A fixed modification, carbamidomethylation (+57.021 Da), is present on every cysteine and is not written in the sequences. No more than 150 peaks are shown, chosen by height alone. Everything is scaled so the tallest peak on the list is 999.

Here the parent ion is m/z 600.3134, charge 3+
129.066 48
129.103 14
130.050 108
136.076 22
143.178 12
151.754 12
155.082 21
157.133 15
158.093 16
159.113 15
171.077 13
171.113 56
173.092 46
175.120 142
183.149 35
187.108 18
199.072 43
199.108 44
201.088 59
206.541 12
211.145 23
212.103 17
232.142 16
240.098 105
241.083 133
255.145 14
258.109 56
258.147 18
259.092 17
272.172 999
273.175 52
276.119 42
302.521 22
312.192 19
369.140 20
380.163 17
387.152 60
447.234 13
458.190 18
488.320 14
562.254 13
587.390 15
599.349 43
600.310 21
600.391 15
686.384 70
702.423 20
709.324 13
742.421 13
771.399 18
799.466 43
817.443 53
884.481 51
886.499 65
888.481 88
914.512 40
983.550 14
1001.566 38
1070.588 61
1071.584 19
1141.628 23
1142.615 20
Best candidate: [Acetyl]-SEQASVLQTALNKDPR - high, 99%
Modified residues: acetylation on the N-terminus | Molecular formula: C75H127N23O28 | Error: -2.1 ppm | Explained intensity: 60% | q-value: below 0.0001 | Order not fixed by the main ion series: S5-Q8, T9-A10, L11-N12, K13-D14
Peaks accounted for: 175.120 (y1), 272.172 (y2), 258.147 (y4++), 742.421 (y6), 914.512 (y8), 130.050 (b1), 259.092 (b2), 387.152 (b3), 458.190 (b4), 158.093 (y1-NH3), 255.145 (y2-NH3), 241.083 (b2-H2O), 369.140 (b3-H2O), 155.082 (TA-H2O internal), 159.113 (SV-CO internal), 173.092 (TA internal), 187.108 (SV internal), 240.098 (EQ-H2O internal), 258.109 (EQ internal), 273.175 (y2 M+1)

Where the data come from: Source organism: Microbacterium sp. The sample: strain: HG3. For digestion, trypsin was used. Acquired on Q Exactive HF.